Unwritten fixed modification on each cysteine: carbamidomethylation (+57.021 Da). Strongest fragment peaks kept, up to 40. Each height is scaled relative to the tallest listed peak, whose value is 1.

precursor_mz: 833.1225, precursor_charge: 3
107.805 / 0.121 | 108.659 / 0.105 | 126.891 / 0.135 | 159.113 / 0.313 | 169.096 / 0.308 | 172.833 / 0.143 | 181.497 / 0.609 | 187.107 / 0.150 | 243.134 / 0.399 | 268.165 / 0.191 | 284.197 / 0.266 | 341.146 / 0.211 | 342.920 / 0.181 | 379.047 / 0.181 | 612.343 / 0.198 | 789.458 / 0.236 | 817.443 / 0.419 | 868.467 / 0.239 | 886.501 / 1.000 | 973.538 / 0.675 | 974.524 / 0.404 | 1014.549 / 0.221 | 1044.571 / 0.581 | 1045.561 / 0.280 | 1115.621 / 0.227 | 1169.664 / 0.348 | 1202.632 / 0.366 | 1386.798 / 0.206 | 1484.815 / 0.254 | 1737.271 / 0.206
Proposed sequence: GLLATSSPSLSPALSAASPETLSALR
Reliability: 90%
Elemental formula: C108H185N29O38 | Monoisotopic mass: 2496.3435 Da | Cleavages seen: 8 of 25 | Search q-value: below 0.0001 | Source protein: AP2 domain transcription factor AP2VIII-2 (AP2VIII2, S8GJZ9) | Residues: 2286-2311 | Taxon: Toxoplasma gondii | Precursor neutral mass: 2496.346 Da | Order not shown by the fragments: G1-L3, A4-S11, P12-L14, E20-R26
Fragment ions:
y7 789.46
y8 886.50
y9 973.54
y10 1044.57
y11 1115.62
y12 1202.63
b3 284.20
b11 1014.55
b7-H2O 612.34
int. PA 169.10

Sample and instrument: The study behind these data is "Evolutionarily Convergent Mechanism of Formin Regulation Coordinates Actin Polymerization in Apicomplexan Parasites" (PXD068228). The biological source of the sample is Toxoplasma gondii ME49. Sample details: strain: ME49; extract: in-gel tryptic digest. Digest: trypsin. The peptides were measured on Orbitrap Eclipse.